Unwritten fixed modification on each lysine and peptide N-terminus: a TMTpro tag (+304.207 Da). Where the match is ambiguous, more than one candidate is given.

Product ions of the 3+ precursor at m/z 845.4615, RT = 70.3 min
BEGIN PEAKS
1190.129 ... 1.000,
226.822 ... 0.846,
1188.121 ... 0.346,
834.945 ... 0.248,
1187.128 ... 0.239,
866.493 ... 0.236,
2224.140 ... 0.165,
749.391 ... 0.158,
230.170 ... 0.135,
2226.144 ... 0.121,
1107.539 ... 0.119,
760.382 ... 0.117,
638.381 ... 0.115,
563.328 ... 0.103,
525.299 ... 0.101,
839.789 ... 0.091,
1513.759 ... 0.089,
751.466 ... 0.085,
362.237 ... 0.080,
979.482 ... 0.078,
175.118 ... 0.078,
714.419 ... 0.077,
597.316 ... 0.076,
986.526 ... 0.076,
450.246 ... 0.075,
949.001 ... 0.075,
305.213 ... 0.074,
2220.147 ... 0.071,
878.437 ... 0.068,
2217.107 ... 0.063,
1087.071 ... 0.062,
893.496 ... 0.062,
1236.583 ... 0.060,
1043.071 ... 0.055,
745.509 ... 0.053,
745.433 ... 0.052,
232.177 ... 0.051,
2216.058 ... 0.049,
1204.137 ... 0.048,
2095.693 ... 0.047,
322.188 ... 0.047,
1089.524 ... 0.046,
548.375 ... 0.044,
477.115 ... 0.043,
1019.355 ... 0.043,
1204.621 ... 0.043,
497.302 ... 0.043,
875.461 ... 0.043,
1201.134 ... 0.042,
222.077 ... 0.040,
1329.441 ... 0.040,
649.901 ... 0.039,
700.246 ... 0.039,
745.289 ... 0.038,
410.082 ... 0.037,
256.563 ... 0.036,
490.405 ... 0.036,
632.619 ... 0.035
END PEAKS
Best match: GYILDKEQTEGELQFR
Certainty: firm
Other contenders: none in contention
Mods: only the fixed ones
Molecular formula: C101[13C]14H182N24[15N]4O35
Calculated monoisotopic mass: 2533.3673 Da
Explained intensity: 36%
Bond coverage: 14 of 15
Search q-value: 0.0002
Measured neutral mass: 2533.363 Da
Peak annotations: {"y1": 175.12, "whole tag": 305.21, "y2": 322.19, "b1": 362.24, "y3": 450.25, "a2": 497.30, "b2": 525.30, "y4": 563.33, "b3": 638.38, "b6++": 649.90, "b7++": 714.42, "y6": 749.39, "b4": 751.47, "y11++": 834.95, "prec-NH3+++": 839.79, "b5": 866.49, "y7": 878.44, "b10++": 893.50, "y13++": 949.00, "y8": 979.48, "b12++": 986.53, "b13++": 1043.07, "y15++": 1087.07, "y9-H2O": 1089.52, "y9": 1107.54, "y10": 1236.58}

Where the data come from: enzyme=trypsin. What were the spectra measured on? Orbitrap Fusion Lumos.